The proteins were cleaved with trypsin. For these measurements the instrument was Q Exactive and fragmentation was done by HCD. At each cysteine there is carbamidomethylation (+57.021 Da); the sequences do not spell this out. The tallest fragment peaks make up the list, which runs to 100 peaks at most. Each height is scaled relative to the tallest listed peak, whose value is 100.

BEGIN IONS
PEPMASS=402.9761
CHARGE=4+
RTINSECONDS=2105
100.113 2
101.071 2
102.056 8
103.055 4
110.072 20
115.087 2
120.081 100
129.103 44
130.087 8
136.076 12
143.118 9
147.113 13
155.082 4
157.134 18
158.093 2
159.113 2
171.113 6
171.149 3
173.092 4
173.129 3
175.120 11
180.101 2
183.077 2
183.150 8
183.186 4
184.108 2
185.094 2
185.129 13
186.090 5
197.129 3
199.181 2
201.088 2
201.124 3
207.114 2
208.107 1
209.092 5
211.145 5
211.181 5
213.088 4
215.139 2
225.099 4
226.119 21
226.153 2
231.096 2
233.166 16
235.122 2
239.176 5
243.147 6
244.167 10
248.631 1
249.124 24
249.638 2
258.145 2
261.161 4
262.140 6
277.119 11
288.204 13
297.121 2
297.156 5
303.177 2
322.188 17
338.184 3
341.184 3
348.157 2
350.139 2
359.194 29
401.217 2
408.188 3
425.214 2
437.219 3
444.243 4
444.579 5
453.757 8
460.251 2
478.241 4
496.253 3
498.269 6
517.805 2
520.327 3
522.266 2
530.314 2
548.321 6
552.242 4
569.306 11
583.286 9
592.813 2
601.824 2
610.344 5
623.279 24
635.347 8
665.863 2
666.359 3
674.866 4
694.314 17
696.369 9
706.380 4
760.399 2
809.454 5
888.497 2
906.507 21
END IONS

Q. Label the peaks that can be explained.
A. 147.113 y1, 262.140 y2, 359.194 y3, 180.101 y3++, 496.253 y4, 248.631 y4++, 583.286 y5, 696.369 y6, 809.454 y7, 906.507 y8, 453.757 y8++, 517.805 y9++, 610.344 y11++, 674.866 y12++, 261.161 b2, 129.103 y1-H2O, 130.087 y1-NH3, 341.184 y3-H2O, 478.241 y4-H2O, 888.497 y8-H2O, 666.359 y12-NH3++, 243.147 b2-H2O, 665.863 b12-NH3++, 233.166 a2, 338.184 int(LSH), 348.157 int(FEA), 548.321 int(PLLSH), 102.056 imm E, 110.072 imm H, 120.081 imm F

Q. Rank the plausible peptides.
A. IFEANKPLLSHPDK
Match probability: 0.99

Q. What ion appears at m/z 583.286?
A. You are looking at y5 at m/z 583.286, which corresponds to the last 5 residues (SHPDK), charge 1+.